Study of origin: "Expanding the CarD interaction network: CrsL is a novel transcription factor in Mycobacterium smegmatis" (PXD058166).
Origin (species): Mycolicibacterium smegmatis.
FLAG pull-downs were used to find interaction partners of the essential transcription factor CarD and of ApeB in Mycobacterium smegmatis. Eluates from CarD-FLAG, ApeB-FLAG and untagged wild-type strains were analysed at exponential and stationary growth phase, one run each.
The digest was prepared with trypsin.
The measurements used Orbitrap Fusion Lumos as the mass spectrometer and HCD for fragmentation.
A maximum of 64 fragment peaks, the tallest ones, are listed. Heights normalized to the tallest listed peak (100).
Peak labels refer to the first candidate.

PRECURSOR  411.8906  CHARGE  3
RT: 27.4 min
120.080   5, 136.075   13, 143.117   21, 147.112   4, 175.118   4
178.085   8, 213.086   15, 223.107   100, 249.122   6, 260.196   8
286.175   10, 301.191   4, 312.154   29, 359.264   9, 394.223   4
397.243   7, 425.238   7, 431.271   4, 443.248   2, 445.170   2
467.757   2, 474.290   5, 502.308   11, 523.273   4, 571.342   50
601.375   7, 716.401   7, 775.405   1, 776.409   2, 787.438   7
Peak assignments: y1 at 175.118, y3 at 431.271, y4 at 502.308, y5 at 601.375, y5^2+ at 301.191, y6 at 716.401, y7 at 787.438, y7^2+ at 394.223, y8^2+ at 467.757, y9-H2O^2+ at 523.273, a2 at 143.117, F immonium at 120.080
Candidate peptides: {"GLEFADVAQKR": "99%"}
Intensity explained: 22% | Bonds covered: 7 of 10 | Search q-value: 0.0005 | Protein match: DoxX (MSMEI_3172, I7FDP6) | Neutral mass: 1232.650 Da | Residues the ladder does not order: G1-E3, Q9-K10